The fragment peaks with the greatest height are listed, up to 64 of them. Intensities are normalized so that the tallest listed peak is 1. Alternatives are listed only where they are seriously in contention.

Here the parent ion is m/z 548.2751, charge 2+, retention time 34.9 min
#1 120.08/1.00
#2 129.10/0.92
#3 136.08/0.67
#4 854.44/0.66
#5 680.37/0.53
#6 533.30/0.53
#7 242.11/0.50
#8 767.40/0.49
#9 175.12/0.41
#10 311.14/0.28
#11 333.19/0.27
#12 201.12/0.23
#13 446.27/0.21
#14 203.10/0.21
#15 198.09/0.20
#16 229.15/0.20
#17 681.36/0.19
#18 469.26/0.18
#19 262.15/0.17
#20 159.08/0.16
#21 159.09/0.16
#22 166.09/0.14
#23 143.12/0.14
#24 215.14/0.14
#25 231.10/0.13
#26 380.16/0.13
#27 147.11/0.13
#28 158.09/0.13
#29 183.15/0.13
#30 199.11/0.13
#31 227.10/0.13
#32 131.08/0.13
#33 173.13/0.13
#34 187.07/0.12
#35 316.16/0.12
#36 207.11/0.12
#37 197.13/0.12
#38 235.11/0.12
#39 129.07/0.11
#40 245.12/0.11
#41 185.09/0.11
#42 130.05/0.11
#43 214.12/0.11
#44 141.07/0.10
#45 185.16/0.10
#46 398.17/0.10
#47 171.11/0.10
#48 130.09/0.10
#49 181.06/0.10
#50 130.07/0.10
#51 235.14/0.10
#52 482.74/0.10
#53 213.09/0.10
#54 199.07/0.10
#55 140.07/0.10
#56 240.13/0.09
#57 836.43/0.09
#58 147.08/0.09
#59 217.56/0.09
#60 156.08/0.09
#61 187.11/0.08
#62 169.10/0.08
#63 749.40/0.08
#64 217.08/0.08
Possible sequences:
1. (+42.01)-AQSSFSLASR, confident
Calculated mass: 1094.5356 Da
Intensity explained: 53%
Bond coverage: 8 of 9
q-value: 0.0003
From protein: Aldo/keto reductase (AA0117_g5590, A0A177DEY8)
Precursor neutral mass: 1094.536 Da
Residues the ladder does not order: A1-Q2
Identified fragments: 175.12: y1+, 262.15: y2+, 333.19: y3+, 446.27: y4+, 533.30: y5+, 680.37: y6+, 767.40: y7+, 854.44: y8+, 242.11: b2+, 158.09: y1-NH3+, 245.12: y2-NH3+, 316.16: y3-NH3+, 749.40: y7-H2O+, 836.43: y8-H2O+, 482.74: y9-H2O++, 311.14: b3-H2O+, 398.17: b4-H2O+, 214.12: a2+, 131.08: int AS-CO, 141.07: int AS-H2O, 159.08: int AS, 173.13: int SL-CO, 201.12: int SL, 207.11: int SF-CO, 235.11: int SF, 120.08: Imm-F

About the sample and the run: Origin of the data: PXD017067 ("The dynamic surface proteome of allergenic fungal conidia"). Recorded for this sample: organism: Alternaria alternata; material: resting conidia. The enzyme used for digestion was trypsin. Mass spectrometer used: Q Exactive.